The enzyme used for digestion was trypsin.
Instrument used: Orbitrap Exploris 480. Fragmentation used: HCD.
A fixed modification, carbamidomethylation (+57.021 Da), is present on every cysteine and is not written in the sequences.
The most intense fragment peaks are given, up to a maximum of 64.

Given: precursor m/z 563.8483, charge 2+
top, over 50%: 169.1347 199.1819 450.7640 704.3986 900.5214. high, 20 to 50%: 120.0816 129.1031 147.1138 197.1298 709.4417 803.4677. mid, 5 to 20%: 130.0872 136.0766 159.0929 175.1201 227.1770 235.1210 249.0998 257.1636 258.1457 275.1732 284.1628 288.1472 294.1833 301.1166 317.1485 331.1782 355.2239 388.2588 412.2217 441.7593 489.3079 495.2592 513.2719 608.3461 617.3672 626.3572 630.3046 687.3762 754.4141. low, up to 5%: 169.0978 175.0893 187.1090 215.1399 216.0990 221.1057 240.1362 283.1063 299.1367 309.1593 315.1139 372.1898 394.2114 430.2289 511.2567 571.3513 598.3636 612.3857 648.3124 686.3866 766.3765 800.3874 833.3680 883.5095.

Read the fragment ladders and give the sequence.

A precursor at m/z 563.8483 with charge 2+ means a neutral mass of 1125.682 Da.

y fragments, read from the C-terminus, starting with one water and one proton (19.018):
y1 147.1138: +128.0960 = K
y2 275.1732: +128.0594 = Q
y3 388.2588: +113.0856 = L/I
y4 489.3079: +101.0491 = T
y5 617.3672: +128.0593 = Q
y6 704.3986: +87.0314 = S
y7 803.4677: +99.0691 = V
y8 900.5214: +97.0537 = P
Subtracting the last y ion from MH+: 226.17 = a gap consistent with L/I + L/I

Result: {226.17}PVSQTLQK, incomplete where a mass is shown. Read L as L or I.

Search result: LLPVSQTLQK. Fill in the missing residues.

- LL: calculated 226.168, observed 226.17
Peptide mass: 1125.676 Da (calculated).

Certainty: 99%
Ion assignments:
mz,ion
129.1031,y1-H2O
130.0872,y1-NH3
147.1138,y1
169.0978,int. VS-H2O
169.1347,int. PV-CO
187.1090,int. VS
197.1298,int. PV
199.1819,a2
215.1399,int. TL
216.0990,int. SQ
227.1770,b2
257.1636,y2-H2O
258.1457,y2-NH3
275.1732,y2
284.1628,int. PVS
299.1367,int. SQT-H2O
317.1485,int. SQT
388.2588,y3
412.2217,int. PVSQ
441.7593,y8-H2O²⁺
450.7640,y8²⁺
489.3079,y4
513.2719,int. PVSQT
617.3672,y5
626.3572,int. PVSQTL
686.3866,y6-H2O
687.3762,y6-NH3
704.3986,y6
803.4677,y7
900.5214,y8